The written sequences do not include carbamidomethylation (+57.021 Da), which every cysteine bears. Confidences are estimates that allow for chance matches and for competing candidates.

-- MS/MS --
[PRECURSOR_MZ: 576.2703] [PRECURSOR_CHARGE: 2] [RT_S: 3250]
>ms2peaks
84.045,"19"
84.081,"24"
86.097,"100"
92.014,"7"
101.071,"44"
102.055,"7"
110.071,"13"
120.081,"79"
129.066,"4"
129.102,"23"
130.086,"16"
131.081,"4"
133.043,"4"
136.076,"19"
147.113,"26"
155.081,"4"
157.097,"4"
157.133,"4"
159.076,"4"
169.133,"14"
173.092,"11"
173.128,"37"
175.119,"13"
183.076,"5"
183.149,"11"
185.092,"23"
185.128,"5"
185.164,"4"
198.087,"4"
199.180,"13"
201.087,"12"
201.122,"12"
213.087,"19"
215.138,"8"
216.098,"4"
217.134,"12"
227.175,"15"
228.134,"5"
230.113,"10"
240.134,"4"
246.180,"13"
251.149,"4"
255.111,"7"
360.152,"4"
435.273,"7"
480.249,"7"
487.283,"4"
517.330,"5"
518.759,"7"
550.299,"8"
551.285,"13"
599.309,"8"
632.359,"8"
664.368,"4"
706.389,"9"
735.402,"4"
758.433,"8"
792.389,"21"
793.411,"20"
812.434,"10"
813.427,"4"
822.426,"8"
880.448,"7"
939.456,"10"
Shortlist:
- DPFCDASLVK (0.90)
Mods: only the fixed ones; Chemical formula: C50H78N12O17S; Calculated monoisotopic mass: 1150.5329 Da; Matched intensity: 45%; Bond coverage: 7 of 9; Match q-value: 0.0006; Protein: CHRD domain-containing protein (PANT1444_LOCUS20032, A0A7S0I388); Protein positions: 111-120; Precursor neutral mass: 1150.526 Da; Order not fixed by the main ion series: A6-L8
Marked peaks:
- 86.097: immonium L/I
- 120.081: immonium F
- 147.113: y1
- 84.081: immonium K-NH3
- 129.102: y1-H2O
- 185.092: a2
- 792.389: y7
- 213.087: b2
- 130.086: y1-NH3
- 246.180: y2
- 939.456: y8
- 632.359: y6
- 518.759: y9++
- 517.330: y5
- 133.043: immonium C(cam)
- 360.152: b3
Probably co-isolated: EAASSGVDIFR, charge 2, m/z 576.29; its peaks: y1 175.119, b2 201.087, y3 435.273, y4 550.299, y6 706.389, y8 880.448

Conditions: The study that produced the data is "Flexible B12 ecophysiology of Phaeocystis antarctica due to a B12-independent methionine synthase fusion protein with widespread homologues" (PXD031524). The sample is from Phaeocystis antarctica. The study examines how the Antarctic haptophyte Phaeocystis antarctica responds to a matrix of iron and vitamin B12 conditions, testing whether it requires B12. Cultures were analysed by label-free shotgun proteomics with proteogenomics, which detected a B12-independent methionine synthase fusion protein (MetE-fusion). Digested with trypsin. Spectra were acquired on Q Exactive.